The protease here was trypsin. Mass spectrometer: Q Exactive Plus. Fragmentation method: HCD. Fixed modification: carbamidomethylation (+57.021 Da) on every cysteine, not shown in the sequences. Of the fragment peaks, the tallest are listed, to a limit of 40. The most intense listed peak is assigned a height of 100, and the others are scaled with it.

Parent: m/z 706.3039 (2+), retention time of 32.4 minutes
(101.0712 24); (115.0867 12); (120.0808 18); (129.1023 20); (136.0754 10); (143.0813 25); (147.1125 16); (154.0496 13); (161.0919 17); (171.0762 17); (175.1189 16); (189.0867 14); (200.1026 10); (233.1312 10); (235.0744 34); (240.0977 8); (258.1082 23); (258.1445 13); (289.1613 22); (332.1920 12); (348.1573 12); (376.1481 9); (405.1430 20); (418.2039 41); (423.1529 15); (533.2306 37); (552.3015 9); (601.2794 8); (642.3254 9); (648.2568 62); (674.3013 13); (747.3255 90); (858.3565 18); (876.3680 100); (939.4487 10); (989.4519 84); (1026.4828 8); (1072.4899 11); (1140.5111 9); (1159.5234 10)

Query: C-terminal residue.
Arginine [R].

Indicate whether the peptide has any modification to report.
Yes, it has oxidation on M4.

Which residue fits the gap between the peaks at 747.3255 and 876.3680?
Spacing 129.0425 -> glutamate (E), residue mass 129.0426.

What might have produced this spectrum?
TSSM[Oxidation]LEVDDEGGR (99%)

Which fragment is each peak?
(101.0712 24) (unassigned); (115.0867 12) (unassigned); (120.0808 18) (unassigned); (129.1023 20) (unassigned); (136.0754 10) (unassigned); (143.0813 25) (unassigned); (147.1125 16) (unassigned); (154.0496 13) (unassigned); (161.0919 17) (a2); (171.0762 17) (b2-H2O); (175.1189 16) (y1); (189.0867 14) (b2); (200.1026 10) (unassigned); (233.1312 10) (unassigned); (235.0744 34) (internal-SM[Oxidation]); (240.0977 8) (unassigned); (258.1082 23) (b3-H2O); (258.1445 13) (unassigned); (289.1613 22) (y3); (332.1920 12) (unassigned); (348.1573 12) (internal-SM[Oxidation]L); (376.1481 9) (unassigned); (405.1430 20) (b4-H2O); (418.2039 41) (y4); (423.1529 15) (b4); (533.2306 37) (y5); (552.3015 9) (unassigned); (601.2794 8) (b6-CH4SO); (642.3254 9) (unassigned); (648.2568 62) (y6); (674.3013 13) (precursor-CH4SO++); (747.3255 90) (y7); (858.3565 18) (y8-H2O); (876.3680 100) (y8); (939.4487 10) (unassigned); (989.4519 84) (y9); (1026.4828 8) (unassigned); (1072.4899 11) (y10-CH4SO); (1140.5111 9) (unassigned); (1159.5234 10) (y11-CH4SO)

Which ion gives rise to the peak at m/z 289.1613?
m/z 289.1613: y3, the last 3 residues (GGR), charge 1+.

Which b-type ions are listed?
b2 and b4.

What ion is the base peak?
The peak at m/z 876.3680 is y8: the last 8 residues (EVDDEGGR), charge 1+.